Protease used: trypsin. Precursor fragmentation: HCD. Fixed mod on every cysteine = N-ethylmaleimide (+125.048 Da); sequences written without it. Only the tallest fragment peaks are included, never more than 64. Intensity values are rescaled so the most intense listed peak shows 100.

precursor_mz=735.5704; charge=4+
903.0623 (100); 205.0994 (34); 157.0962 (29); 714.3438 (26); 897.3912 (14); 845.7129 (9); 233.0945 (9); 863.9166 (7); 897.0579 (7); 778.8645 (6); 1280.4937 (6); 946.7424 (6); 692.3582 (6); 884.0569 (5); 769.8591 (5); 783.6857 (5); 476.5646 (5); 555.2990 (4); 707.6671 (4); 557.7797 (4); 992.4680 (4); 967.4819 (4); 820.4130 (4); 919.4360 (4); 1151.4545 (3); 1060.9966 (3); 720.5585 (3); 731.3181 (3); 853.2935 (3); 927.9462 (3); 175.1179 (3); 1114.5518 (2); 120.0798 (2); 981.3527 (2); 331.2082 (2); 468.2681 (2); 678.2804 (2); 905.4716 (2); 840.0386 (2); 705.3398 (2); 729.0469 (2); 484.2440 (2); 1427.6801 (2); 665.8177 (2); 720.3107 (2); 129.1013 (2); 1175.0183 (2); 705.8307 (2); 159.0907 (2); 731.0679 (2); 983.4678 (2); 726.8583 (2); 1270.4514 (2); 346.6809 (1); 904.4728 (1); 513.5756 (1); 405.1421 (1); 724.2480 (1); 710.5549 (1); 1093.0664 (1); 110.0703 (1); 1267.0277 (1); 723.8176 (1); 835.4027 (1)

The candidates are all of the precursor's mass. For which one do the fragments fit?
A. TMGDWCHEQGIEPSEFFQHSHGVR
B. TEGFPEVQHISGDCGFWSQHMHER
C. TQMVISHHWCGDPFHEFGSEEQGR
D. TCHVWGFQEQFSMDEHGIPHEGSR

TMGDWCHEQGIEPSEFFQHSHGVR (A). For the b and y ions, the match counts are 31 for A, 2 for B, 2 for C and 2 for D.

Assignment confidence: confident
Identified fragments: 903.06 (y22+++), 205.10 (a2+), 157.10 (int GV), 714.34 (y12++), 845.71 (y20+++), 233.09 (b2+), 863.92 (y15++), 778.86 (y13++), 946.74 (y23+++), 692.36 (y6+), 884.06 (y21+++), 769.86 (y13-H2O++), 783.69 (y19+++), 476.56 (y12+++), 555.30 (y5+), 707.67 (y18+++), 557.78 (y9++), 992.47 (y17++), 967.48 (y8+), 820.41 (y7+), 919.44 (y16-NH3++), 1061.00 (y18++), 731.32 (precursor-NH3++++), 927.95 (y16++), 175.12 (y1+), 1114.55 (y9+), 120.08 (immonium F), 331.21 (y3+), 468.27 (y4+), 705.34 (y12-H2O++), 484.24 (y8++), 1427.68 (y12+), 665.82 (y11++), 129.10 (int GV-CO), 1175.02 (y19++), 705.83 (y12-NH3++), 159.09 (immonium W), 731.07 (precursor-H2O++++), 983.47 (y17-H2O++), 1270.45 (b10+), 346.68 (y6++), 405.14 (b4+), 110.07 (immonium H), 835.40 (y14++)